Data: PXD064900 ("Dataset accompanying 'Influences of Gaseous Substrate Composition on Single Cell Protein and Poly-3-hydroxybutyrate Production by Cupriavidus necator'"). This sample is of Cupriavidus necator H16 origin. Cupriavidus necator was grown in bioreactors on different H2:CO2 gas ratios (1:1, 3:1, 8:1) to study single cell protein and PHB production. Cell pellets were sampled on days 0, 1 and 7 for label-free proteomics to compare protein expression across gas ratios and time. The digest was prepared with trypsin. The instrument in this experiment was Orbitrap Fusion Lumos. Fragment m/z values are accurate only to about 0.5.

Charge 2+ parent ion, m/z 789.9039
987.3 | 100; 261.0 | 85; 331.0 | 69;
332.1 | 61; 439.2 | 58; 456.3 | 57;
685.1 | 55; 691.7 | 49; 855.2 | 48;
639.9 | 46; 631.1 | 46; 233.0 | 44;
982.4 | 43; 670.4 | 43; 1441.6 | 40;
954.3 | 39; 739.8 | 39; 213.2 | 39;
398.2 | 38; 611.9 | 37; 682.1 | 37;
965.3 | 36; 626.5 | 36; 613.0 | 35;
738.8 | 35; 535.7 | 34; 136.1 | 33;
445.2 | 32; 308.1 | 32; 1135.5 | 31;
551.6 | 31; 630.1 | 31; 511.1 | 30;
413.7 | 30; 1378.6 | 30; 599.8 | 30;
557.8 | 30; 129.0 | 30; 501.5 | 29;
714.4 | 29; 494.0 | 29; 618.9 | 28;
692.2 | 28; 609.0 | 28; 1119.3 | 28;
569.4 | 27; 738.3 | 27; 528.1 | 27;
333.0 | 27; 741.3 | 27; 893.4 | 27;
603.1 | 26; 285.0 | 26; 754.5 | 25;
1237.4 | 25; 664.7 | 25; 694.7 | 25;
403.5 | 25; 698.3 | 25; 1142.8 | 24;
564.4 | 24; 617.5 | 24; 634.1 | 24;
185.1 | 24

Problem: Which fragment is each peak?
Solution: y3 (398.2); y4 (511.1); y8 (987.3); b4 (445.2); a2 (233.0); y2 or b2 (261.0); y8++ or y4-NH3 (494.0); imm(Y) (136.1)

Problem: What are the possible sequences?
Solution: FLALM[Oxidation]PYTDLHKN
Estimated probability: 0.99